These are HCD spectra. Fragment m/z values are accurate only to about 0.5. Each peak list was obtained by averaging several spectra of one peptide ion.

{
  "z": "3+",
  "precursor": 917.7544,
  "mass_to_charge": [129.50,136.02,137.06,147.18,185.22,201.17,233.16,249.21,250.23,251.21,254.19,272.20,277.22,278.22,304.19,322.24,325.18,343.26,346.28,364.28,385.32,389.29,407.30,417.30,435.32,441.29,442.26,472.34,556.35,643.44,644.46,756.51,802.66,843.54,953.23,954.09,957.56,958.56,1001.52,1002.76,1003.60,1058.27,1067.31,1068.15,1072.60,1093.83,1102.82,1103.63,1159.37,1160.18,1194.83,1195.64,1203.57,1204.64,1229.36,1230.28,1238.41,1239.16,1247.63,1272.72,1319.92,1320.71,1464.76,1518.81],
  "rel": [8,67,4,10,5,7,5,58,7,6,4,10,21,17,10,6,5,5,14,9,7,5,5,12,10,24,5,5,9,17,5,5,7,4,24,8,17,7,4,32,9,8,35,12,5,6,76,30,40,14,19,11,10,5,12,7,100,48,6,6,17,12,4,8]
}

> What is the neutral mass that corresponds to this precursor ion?
A neutral mass of 2750.241 Da follows from (m/z − 1.00728) × 3.

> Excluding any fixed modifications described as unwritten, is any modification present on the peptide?
None to report.

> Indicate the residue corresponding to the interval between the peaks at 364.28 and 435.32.
That is a gap of 71.04, so it matches alanine (A) (residue mass 71.04).

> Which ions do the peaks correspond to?
147.18 [y1]; 278.22 [y2]; 441.29 [y3]; 556.35 [y4]; 643.44 [y5]; 322.24 [y5 2+]; 756.51 [y6]; 843.54 [y7]; 957.56 [y8]; 1072.60 [y9]; 1203.57 [y10]; 802.66 [y13 2+]; 953.23 [y16 2+]; 1002.76 [y17 2+]; 1067.31 [y18 2+]; 1102.82 [y19 2+]; 1159.37 [y20 2+]; 1194.83 [y21 2+]; 1238.41 [y22 2+]; 1319.92 [y23 2+]; 277.22 [b2]; 364.28 [b3]; 435.32 [b4]; 346.28 [b3-H2O]; 417.30 [b4-H2O]; 1001.52 [b10-H2O]; 249.21 [a2]; 407.30 [a4]; 1229.36 [y22-H2O 2+ or b22-NH3 2+]; 136.02 [Y immonium]; 442.26 [y3 M+1]; 644.46 [y5 M+1]; 958.56 [y8 M+1]; 1204.64 [y10 M+1]

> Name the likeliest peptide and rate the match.
IYSALAEVATEREDMDNSLSDYMK
Match confidence: 99%
Other candidates: none

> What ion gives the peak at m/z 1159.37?
The peak at m/z 1159.37 belongs to y20 2+, i.e. the last 20 residues (LAEVATEREDMDNSLSDYMK), charge 2+.

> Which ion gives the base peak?
m/z 1238.41 is y22 2+: the last 22 residues (SALAEVATEREDMDNSLSDYMK), charge 2+.